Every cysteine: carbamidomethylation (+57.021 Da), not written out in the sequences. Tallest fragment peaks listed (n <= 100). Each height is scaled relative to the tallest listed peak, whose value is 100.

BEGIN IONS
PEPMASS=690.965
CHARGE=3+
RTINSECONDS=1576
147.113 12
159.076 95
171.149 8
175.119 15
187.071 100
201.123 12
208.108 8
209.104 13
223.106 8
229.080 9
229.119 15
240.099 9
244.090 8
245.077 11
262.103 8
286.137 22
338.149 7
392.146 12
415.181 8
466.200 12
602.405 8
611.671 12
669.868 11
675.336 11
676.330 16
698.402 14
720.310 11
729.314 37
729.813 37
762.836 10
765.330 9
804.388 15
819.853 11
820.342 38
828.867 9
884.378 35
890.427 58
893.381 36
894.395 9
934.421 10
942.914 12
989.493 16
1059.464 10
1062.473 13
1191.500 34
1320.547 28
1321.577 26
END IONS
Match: DAVEQAHEEEEEREKQD
Reliability: confident, 99%
Modifications: none
Monoisotopic mass: 2069.8774 Da
Matched intensity: 68%
Source protein: Uncharacterized protein (DPMN_007095, A0A9D4MTP1)
Protein positions: 299-315
Measured neutral mass: 2069.873 Da
Explained peaks: 262.103 [y(2)] | 675.336 [y(5)] | 804.388 [y(6)] | 1062.473 [y(8)] | 1191.500 [y(9)] | 1320.547 [y(10)] | 729.314 [y(11)^2] | 828.867 [y(13)^2] | 893.381 [y(14)^2] | 942.914 [y(15)^2] | 187.071 [b(2)] | 286.137 [b(3)] | 415.181 [b(4)] | 244.090 [y(2)-18] | 245.077 [y(2)-17] | 720.310 [y(11)-18^2] | 819.853 [y(13)-18^2] | 820.342 [y(13)-17^2] | 884.378 [y(14)-18^2] | 159.076 [a(2)] | 201.123 [internal-VE-28] | 209.104 [internal-AH] | 229.119 [internal-VE] | 466.200 [internal-EQAH] | 729.813 [y(11)^2+i]

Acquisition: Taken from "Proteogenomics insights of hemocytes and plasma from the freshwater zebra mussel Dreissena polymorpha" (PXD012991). Taxon: Dreissena polymorpha. The proteins were cleaved with trypsin. For these measurements the instrument was Q Exactive.